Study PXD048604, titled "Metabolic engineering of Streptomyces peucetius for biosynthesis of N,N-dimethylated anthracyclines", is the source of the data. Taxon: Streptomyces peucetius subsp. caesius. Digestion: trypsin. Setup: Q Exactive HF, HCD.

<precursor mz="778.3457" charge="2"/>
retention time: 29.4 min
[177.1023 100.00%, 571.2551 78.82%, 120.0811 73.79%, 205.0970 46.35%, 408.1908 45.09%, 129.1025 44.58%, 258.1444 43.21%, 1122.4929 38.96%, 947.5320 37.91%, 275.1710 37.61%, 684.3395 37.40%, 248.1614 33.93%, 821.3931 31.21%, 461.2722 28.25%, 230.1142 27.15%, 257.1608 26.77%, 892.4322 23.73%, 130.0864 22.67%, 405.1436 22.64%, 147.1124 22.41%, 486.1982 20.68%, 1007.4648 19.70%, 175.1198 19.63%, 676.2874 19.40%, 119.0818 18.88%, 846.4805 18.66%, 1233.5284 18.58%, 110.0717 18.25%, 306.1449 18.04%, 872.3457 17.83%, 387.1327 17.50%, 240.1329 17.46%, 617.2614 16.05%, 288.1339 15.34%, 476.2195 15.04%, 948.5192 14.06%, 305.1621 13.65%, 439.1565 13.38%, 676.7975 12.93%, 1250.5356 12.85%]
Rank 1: GFTQDDAHIYC[Carbamidomethyl]TK
Match confidence: 0.99
Other possibilities: none
Formula: C67H98N18O23S
Theoretical neutral mass: 1554.6773 Da
Explained intensity: 67%
Bond coverage: 11 of 12
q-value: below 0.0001
Protein: Threonine--tRNA ligase (thrS, A0ABY6I2I6)
Residues: 396-408
Species: Streptomyces peucetius
Neutral mass: 1554.677 Da
Residues whose order the peaks leave open: G1-F2
Peak assignments: 177.1023 [a2] | 571.2551 [y4] | 120.0811 [F immonium] | 205.0970 [b2] | 408.1908 [y3] | 129.1025 [y1-H2O] | 1122.4929 [y9] | 684.3395 [y5] | 248.1614 [y2] | 821.3931 [y6] | 230.1142 [internal-TQ] | 892.4322 [y7] | 130.0864 [y1-NH3] | 147.1124 [y1] | 1007.4648 [y8] | 1233.5284 [y10-NH3] | 110.0717 [H immonium] | 306.1449 [b3] | 872.3457 [b8] | 617.2614 [y10-NH3^2+] | 288.1339 [b3-H2O] | 439.1565 [internal-DDAH] | 1250.5356 [y10]